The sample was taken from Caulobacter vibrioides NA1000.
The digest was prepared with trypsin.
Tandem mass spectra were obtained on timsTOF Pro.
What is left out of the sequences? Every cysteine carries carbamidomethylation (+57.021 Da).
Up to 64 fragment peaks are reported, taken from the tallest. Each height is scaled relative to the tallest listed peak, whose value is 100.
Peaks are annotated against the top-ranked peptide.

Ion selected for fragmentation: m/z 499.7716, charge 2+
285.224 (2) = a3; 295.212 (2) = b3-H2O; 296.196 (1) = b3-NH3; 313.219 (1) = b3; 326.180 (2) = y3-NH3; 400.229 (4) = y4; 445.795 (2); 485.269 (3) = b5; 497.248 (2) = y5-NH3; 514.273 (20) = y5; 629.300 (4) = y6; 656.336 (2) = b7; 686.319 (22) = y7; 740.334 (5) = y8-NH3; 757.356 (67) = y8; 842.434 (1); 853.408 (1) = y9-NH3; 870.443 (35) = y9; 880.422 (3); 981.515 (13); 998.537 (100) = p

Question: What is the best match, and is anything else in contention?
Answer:
- KLAGDNGPAR - 0.99